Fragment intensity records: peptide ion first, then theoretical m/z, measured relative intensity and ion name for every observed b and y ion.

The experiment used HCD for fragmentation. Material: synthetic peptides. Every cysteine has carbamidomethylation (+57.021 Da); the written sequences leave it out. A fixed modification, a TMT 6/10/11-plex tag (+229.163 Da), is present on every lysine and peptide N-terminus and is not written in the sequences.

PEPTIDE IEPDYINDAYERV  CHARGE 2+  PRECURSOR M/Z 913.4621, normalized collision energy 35
- 472.297 | 100 "b2"
- 637.330 | 91 "y5"
- 343.254 | 61 "b1"
- 684.377 | 54 "b4"
- 1354.627 | 42 "y11"
- 1142.548 | 40 "y9"
- 847.440 | 31 "b5"
- 1189.594 | 25 "b8"
- 274.187 | 24 "y2"
- 960.524 | 12 "b6"
- 1483.670 | 12 "y12"
- 854.923 | 8 "b12++"
- 1260.631 | 8 "b9"
- 866.400 | 7 "y7"
- 566.293 | 6 "y4"
- 752.357 | 6 "y6"
- 979.484 | 6 "y8"
- 1074.567 | 4 "b7"
- 403.230 | 3 "y3"
- 1257.575 | 3 "y10"
- 1552.737 | 3 "b11"
- 1423.694 | 2 "b10"
- 569.350 | 1 "b3"

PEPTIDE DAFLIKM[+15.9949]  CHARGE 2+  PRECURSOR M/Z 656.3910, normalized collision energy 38
- 676.387 | 100 "b4"
- 563.303 | 82 "b3"
- 345.197 | 75 "b1"
- 573.868 | 59 "b6++"
- 789.471 | 54 "b5"
- 416.234 | 51 "b2"
- 523.311 | 12 "y2"
- 636.395 | 5 "y3"
- 749.479 | 4 "y4"
- 967.585 | 3 "y6"
- 896.548 | 2 "y5"
- 166.053 | 1 "y1"

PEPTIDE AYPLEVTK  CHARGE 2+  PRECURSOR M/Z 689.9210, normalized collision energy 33
- 915.571 | 100 "y6"
- 464.271 | 82 "b2"
- 301.207 | 52 "b1"
- 1078.635 | 24 "y7"
- 376.276 | 20 "y1"
- 477.323 | 19 "y2"
- 576.392 | 19 "y3"
- 705.434 | 19 "y4"
- 803.450 | 19 "b5"
- 818.518 | 9 "y5"
- 902.518 | 9 "b6"
- 674.407 | 8 "b4"
- 458.289 | 6 "y6++"
- 1003.566 | 5 "b7"
- 539.821 | 3 "y7++"